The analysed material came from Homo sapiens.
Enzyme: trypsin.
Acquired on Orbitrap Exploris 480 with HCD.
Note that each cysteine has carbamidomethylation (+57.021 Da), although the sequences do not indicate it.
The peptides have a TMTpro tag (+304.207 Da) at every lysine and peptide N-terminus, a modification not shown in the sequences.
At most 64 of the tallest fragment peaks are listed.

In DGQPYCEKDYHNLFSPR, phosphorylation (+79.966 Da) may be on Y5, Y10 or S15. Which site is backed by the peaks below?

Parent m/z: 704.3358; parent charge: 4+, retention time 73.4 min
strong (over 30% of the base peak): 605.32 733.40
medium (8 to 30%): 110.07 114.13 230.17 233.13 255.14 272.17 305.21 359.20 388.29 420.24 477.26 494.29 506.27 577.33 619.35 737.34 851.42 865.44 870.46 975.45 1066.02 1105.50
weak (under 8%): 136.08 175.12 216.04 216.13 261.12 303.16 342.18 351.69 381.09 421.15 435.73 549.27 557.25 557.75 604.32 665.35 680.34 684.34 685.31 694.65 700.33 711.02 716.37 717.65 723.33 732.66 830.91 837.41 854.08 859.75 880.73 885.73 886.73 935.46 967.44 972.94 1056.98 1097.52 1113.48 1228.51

The ion evidence from b9++ at 851.42, b5 at 865.44 and y12++ at 975.45 matches a modified Y10 and not a modification on Y5. What is seen for y4 at 506.27, y5 at 619.35 and y6 at 733.40 fits Y10 and does not fit S15. It sits on Y10: DGQPYCEKDY[Phospho]HNLFSPR.

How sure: almost certain
Annotated peaks: 110.07 = imm H | 136.08 = imm Y | 175.12 = y1 | 216.04 = imm Y(ph) | 233.13 = int PY-CO | 255.14 = y2-NH3 | 261.12 = int PY | 272.17 = y2 | 305.21 = whole tag | 342.18 = y3-NH3 | 359.20 = y3 | 381.09 = int Y[Phospho]H | 420.24 = b1 | 421.15 = int PYC | 435.73 = y7++ | 477.26 = b2 | 506.27 = y4 | 557.25 = y8++ | 557.75 = y8++ 13C | 577.33 = a3 | 605.32 = b3 | 619.35 = y5 | 694.65 = b11+++ | 716.37 = y6-NH3 | 732.66 = b12+++ | 733.40 = y6 | 737.34 = y14+++ | 830.91 = y10++ | 837.41 = int CEKD | 851.42 = b9++ | 865.44 = b5 | 870.46 = y7 | 880.73 = b16+++ | 972.94 = b10++ | 975.45 = y12++ | 1056.98 = y13++ | 1097.52 = int PYCEKD | 1105.50 = y14++ | 1113.48 = y8 | 1228.51 = y9